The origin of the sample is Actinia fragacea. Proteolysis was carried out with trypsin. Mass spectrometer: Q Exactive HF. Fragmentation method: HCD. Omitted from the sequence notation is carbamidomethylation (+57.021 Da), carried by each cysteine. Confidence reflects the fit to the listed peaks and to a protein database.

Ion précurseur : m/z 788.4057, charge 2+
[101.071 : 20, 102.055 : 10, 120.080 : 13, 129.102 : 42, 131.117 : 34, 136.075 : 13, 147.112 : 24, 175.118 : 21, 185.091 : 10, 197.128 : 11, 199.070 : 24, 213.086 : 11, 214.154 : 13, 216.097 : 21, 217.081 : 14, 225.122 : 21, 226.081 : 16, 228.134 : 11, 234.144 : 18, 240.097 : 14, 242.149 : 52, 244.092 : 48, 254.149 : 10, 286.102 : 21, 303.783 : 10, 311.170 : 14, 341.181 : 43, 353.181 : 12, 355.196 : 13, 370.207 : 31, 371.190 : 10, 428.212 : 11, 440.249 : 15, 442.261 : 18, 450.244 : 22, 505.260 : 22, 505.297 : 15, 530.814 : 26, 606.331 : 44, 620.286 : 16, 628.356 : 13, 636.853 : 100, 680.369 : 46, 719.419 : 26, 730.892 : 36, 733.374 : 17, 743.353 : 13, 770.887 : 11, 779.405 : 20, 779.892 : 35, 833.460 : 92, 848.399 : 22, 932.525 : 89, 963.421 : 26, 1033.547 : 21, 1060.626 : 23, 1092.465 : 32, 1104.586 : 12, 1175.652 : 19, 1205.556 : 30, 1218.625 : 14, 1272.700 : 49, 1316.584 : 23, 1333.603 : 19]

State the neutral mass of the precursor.
1574.797 Da, found by subtracting 1.00728 from the m/z and multiplying the difference by 2.

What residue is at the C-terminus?
Arginine, written R.

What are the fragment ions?
120.080	imm. F
175.118	y_1
185.091	internal SP
199.070	b_2-H2O
213.086	internal PD
217.081	b_2
228.134	internal NL
286.102	b_3-H2O
341.181	internal PDK
428.212	internal SPDK
440.249	internal PDKV
450.244	y_4
530.814	y_10++
606.331	y_6
636.853	y_12++
680.369	y_13++
719.419	y_7
730.892	y_14++
743.353	b_7
779.405	p-H2O++
779.892	p-NH3++
833.460	y_8
932.525	y_9
1060.626	y_10
1175.652	y_11
1272.700	y_12

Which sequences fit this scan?
DTSPDKVNLGVGAFR (near certain, 99%)

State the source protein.
Aspartate aminotransferase (LOC116291719, A0A6P8HQA5, Actinia tenebrosa), residues 29 to 43.

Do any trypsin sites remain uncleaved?
The missed-cleavage count is 1, with no cut after K6.

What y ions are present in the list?
y1, y4, y6, y7, y8, y9, y10, y11, y12, y13 and y14.